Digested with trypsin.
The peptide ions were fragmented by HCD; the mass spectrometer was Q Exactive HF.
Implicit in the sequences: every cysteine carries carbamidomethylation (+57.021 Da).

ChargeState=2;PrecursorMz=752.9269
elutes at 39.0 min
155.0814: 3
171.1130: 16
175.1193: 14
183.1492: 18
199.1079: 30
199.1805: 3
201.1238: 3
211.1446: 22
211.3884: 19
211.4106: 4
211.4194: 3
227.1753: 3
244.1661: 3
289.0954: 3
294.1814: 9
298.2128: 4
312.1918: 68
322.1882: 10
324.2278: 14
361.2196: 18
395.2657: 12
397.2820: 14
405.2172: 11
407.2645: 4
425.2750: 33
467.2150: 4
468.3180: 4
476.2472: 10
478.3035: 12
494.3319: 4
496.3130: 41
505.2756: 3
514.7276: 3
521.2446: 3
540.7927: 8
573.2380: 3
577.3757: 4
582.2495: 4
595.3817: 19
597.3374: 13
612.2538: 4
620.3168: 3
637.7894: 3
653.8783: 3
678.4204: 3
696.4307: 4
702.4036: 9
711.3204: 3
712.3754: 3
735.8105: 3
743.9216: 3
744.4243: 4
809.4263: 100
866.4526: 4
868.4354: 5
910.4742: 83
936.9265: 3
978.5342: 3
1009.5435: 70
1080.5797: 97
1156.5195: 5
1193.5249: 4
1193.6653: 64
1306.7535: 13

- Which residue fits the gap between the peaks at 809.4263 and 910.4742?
  The match is threonine (T): gap 101.0479, residue mass 101.0477.

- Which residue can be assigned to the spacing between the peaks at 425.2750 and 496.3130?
  The two peaks differ by 71.0380; this matches alanine (A), residue mass 71.0371.

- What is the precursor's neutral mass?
  The m/z less the proton mass (1.00728), all multiplied by 2, is 1503.839 Da.

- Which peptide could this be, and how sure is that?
  TPILAVTPHVDVSR - 99%

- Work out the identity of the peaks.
  a2+ = 171.1130, y1+ = 175.1193, internal PI-CO = 183.1492, b2+ = 199.1079, internal IL-CO = 199.1805, internal VT = 201.1238, internal PI = 211.1446, internal IL = 227.1753, b3-H2O+ = 294.1814, internal ILA = 298.2128, b3+ = 312.1918, internal PIL = 324.2278, y3+ = 361.2196, internal PILA = 395.2657, a4+ = 397.2820, y7++ = 405.2172, b4-H2O+ = 407.2645, b4+ = 425.2750, a5+ = 468.3180, y4+ = 476.2472, b5-H2O+ = 478.3035, internal PILAV = 494.3319, b5+ = 496.3130, y9++ = 505.2756, y10++ = 540.7927, b6-H2O+ = 577.3757, b6+ = 595.3817, y11++ = 597.3374, y12++ = 653.8783, b7-H2O+ = 678.4204, b7+ = 696.4307, y13++ = 702.4036, y6+ = 712.3754, parent-H2O++ = 743.9216, parent-H2O++ iso1 = 744.4243, y7+ = 809.4263, y8+ = 910.4742, y9+ = 1009.5435, y10+ = 1080.5797, y11+ = 1193.6653, y12+ = 1306.7535

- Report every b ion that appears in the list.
  b2, b3, b4, b5, b6 and b7.

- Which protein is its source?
  Pyruvate kinase 2 (pyk2, P73534), residues 399 to 412.